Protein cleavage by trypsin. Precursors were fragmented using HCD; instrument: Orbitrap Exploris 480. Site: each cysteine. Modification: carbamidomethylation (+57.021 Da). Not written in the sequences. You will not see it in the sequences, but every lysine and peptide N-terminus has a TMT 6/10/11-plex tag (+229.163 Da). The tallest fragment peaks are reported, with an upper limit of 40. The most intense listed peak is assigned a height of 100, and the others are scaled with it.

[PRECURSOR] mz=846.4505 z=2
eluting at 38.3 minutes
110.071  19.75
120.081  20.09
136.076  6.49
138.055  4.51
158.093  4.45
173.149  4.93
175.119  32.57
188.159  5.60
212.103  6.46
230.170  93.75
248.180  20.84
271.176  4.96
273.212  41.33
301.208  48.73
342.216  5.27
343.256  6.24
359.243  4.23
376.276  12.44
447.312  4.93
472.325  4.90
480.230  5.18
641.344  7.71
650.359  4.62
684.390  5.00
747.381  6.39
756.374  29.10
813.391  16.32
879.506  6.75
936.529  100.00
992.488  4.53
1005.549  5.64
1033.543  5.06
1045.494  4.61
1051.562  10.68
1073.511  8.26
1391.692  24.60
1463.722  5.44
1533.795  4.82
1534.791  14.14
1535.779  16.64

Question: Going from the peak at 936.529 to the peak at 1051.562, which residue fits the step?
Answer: Delta = 115.033; match: asparagine (N) with deamidation (residue mass 115.027).

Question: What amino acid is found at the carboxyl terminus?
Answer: R, arginine.

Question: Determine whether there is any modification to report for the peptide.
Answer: Yes, the peptide carries deamidation on N5.

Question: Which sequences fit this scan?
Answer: APNEN[Deamidated]GPYFLALR (confidence 99%)

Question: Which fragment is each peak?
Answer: y1+ 175.119; y3+ 359.243; y4+ 472.325; y7+ 879.506; y8+ 936.529; y9+ 1051.562; y12+ 1391.692; b1+ 301.208; b4+ 641.344; b5+ 756.374; b6+ 813.391; b8+ 1073.511; y1-NH3+ 158.093; y2-NH3+ 271.176; y3-NH3+ 342.216; a1+ 273.212; int(PN) 212.103; imm. F 120.081; imm. Y 136.076; whole tag 230.170

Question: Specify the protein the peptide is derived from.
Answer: Lysosomal phospholipase A and acyltransferase (PLA2G15, Q8NCC3), residues 166 to 178.

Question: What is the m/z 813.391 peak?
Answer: The m/z 813.391 peak is b6+, meaning the first 6 residues (APNENG), charge 1+.

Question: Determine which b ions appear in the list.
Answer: b1, b4, b5, b6 and b8.